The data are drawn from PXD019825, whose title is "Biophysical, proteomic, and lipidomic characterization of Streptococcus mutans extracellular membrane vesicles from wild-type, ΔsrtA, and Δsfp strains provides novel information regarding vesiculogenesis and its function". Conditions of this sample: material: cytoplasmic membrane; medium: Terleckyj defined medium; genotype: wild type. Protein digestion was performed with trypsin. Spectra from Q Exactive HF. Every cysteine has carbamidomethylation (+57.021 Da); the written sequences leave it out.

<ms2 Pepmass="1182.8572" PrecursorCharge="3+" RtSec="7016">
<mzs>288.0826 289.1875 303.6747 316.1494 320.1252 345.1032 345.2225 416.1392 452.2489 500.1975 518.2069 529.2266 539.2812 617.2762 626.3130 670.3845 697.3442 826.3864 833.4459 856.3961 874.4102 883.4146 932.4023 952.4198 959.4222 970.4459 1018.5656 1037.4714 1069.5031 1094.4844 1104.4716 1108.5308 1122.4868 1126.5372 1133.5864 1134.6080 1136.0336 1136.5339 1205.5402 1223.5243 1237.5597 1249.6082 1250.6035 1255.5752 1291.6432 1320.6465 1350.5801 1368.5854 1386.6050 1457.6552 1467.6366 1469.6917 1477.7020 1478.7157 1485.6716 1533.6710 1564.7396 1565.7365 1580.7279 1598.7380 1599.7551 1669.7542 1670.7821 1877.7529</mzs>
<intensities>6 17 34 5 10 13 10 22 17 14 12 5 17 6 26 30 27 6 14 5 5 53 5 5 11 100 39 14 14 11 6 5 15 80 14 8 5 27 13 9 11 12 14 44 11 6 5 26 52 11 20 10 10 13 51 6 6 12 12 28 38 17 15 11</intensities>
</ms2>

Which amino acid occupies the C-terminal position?
K, lysine.

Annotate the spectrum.
y3 289.1875
y4 452.2489
y5 539.2812
y6 626.3130
y7 697.3442
y8 826.3864
y9 883.4146
y10 970.4459
y11 1069.5031
y12 1126.5372
y13 1255.5752
y15 1533.6710
y19 1877.7529
b8 959.4222
b9 1122.4868
b10 1223.5243
b11 1386.6050
b12 1485.6716
b13 1598.7380
y10-H2O 952.4198
y12-H2O 1108.5308
y13-H2O 1237.5597
b9-H2O 1104.4716
b10-H2O 1205.5402
b11-H2O 1368.5854
b12-H2O 1467.6366
b13-H2O 1580.7279
a9 1094.4844
int DGD 288.0826
int GDF 320.1252
int GDGD 345.1032
b13 isotope 1599.7551

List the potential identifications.
EGYPIFDHYTYVIAGDGDFMEGVSGEASSYAAK
Conf.: 98%